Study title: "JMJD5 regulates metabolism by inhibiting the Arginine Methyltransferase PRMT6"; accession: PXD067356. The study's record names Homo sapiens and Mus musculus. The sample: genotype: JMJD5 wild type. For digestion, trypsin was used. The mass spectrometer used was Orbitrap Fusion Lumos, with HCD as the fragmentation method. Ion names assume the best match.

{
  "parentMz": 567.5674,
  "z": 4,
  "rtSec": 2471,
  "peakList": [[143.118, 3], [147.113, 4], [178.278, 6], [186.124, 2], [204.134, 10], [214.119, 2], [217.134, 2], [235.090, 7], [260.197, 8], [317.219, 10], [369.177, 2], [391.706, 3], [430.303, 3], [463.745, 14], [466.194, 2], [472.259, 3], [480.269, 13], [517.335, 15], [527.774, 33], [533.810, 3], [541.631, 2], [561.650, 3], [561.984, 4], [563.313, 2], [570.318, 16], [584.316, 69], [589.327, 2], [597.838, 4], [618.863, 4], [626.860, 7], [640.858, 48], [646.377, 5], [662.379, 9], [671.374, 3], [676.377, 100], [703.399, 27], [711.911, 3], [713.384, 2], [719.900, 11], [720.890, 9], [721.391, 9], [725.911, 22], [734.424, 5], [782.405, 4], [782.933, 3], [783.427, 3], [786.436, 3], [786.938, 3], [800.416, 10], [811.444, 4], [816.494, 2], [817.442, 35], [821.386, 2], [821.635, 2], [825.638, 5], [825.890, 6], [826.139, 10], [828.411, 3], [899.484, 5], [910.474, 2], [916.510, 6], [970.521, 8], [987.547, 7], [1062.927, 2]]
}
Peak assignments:
147.113	y1
204.134	y2
317.219	y3
430.303	y4
517.335	y5
646.377	y6
703.399	y7
817.442	y8
916.510	y9
987.547	y10
463.745	b8++
527.774	b9++
584.316	b10++
640.858	b11++
676.377	b12++
725.911	b13++
782.933	b14++
186.124	y2-H2O
800.416	y8-NH3
899.484	y9-NH3
970.521	y10-NH3
719.900	y14-H2O++
910.474	b17-H2O++
563.313	prec-NH3++++
214.119	int VN
Match: DGRLRVNDQLIAVNGESLLGK 99%
PTMs: none | Error: +0.5 ppm | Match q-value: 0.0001 | Order not fixed by the main ion series: D1-D8